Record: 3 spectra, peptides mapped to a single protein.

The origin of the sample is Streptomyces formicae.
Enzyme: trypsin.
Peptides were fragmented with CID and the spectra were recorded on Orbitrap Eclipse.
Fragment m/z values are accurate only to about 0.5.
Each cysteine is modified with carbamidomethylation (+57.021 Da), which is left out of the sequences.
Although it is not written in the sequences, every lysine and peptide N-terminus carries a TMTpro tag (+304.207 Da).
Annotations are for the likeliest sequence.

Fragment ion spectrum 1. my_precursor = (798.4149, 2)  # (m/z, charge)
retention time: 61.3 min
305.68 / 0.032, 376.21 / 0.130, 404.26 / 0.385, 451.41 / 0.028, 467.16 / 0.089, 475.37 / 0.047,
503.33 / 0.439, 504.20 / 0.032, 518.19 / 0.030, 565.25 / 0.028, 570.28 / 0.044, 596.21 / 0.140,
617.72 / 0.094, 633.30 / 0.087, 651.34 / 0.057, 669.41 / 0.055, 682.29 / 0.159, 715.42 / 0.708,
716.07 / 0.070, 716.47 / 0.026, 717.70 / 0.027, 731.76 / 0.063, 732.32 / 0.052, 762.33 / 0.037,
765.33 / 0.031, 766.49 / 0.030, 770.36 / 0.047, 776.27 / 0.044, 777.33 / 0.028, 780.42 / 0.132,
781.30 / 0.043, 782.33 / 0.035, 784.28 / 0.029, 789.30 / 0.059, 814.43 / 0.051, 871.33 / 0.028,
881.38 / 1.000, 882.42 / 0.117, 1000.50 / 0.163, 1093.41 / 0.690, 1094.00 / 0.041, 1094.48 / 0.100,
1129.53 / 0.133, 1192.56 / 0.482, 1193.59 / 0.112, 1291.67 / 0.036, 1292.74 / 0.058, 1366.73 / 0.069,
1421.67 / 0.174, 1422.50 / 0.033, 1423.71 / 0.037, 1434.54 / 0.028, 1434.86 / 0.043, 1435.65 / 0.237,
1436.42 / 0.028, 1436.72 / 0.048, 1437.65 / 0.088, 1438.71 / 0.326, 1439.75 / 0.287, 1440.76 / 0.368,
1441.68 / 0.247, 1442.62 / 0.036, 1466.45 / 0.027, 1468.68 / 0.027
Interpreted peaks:
467.16  y3 +YER
596.21  y4 +E
881.38  y7 +VGE
1093.41  y9 +PD
1192.56  y10 +V
404.26  b1 +V
503.33  b2 +V
715.42  b4 +PD
814.43  b5 +V
1000.50  b7 +GE
1129.53  b8 +E
1292.74  b9 +Y
1421.67  b10 +E
765.33  y6-NH3
376.21  a1
475.37  a2
504.20  b2+i
882.42  y7+i
1193.59  y10+i
1422.50  b10+i
Proposed peptide: VVPDVGEEYER, near certain

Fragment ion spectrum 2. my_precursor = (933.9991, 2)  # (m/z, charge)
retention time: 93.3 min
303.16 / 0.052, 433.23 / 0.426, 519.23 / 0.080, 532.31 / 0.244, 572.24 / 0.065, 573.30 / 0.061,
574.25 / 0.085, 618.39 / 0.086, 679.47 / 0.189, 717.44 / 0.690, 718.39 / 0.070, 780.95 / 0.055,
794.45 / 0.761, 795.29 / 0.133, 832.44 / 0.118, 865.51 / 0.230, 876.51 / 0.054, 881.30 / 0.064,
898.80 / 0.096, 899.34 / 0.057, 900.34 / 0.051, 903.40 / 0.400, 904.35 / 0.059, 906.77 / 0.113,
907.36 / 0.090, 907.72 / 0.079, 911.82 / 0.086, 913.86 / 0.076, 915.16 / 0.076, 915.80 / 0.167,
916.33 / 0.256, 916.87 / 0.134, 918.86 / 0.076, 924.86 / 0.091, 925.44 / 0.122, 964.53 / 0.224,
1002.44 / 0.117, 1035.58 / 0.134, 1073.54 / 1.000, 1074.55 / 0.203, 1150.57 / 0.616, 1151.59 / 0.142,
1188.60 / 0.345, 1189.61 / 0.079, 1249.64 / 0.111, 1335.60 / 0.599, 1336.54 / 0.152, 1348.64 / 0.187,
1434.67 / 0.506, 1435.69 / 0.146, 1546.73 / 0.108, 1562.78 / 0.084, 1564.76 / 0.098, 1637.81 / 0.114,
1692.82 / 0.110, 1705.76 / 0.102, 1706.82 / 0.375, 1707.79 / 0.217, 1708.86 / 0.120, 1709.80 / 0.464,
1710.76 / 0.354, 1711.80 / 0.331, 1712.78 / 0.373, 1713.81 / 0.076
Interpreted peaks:
303.16  y3 +GAR
519.23  y5 +SE
618.39  y6 +V
717.44  y7 +V
832.44  y8 +D
903.40  y9 +A
1002.44  y10 +V
1073.54  y11 +A
1188.60  y12 +D
1335.60  y13 +F
1434.67  y14 +V
433.23  b1 +Q
532.31  b2 +V
679.47  b3 +F
794.45  b4 +D
865.51  b5 +A
964.53  b6 +V
1035.58  b7 +A
1150.57  b8 +D
1249.64  b9 +V
1348.64  b10 +V
1564.76  b12 +SE
1692.82  b14 +GA
1546.73  b12-H2O
924.86  precursor-H2O(2+)
718.39  y7+i
795.29  b4+i
904.35  y9+i
1074.55  y11+i
1151.59  b8+i
1189.61  y12+i
1336.54  y13+i
Proposed peptide: QVFDAVADVVSEGAR, near certain

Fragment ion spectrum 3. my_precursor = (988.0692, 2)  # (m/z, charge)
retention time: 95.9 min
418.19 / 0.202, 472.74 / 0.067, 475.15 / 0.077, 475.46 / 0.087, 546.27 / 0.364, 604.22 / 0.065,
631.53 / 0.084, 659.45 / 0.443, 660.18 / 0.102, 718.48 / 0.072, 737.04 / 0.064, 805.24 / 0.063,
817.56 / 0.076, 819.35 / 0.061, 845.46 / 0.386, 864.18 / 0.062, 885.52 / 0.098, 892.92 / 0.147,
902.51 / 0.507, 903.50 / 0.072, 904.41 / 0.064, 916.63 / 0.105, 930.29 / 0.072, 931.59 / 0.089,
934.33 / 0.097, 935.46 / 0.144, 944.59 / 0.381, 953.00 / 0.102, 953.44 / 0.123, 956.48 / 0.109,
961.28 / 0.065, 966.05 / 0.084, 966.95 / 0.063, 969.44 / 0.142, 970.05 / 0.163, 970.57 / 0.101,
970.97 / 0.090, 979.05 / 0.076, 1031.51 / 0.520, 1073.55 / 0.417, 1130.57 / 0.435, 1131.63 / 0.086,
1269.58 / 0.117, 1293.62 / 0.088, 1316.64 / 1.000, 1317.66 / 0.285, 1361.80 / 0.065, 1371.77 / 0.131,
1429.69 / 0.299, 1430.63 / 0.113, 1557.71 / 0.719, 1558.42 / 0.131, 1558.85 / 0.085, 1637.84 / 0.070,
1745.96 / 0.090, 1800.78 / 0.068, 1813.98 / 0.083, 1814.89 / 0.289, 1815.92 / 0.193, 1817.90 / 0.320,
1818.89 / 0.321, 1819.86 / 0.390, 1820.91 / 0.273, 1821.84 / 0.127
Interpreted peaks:
604.22  y5
902.51  y8 +GQI
1031.51  y9 +E
1130.57  y10 +V
1316.64  y11 +W
1429.69  y12 +I
1557.71  y14 +GA
418.19  b1 +L
475.46  b2 +G
546.27  b3 +A
659.45  b4 +I
944.59  b6 +WV
1073.55  b7 +E
1371.77  b10 +GQI
885.52  y8-NH3
631.53  a4
817.56  a5
916.63  a6
845.46  y7 or b5
979.05  precursor-H2O(2+)
903.50  y8+i
1131.63  y10+i
1317.66  y11+i
1430.63  y12+i
Proposed peptide: LGAIWVEGQITQLSR, near certain

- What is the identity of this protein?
  Exodeoxyribonuclease 7 large subunit (xseA, A0A291QFH6).

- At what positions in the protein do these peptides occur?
  LGAIWVEGQITQLSR (27-41), QVFDAVADVVSEGAR (68-82), VVPDVGEEYER (266-276).

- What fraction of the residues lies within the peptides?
  Covered: 41 of 405 residues = 10%.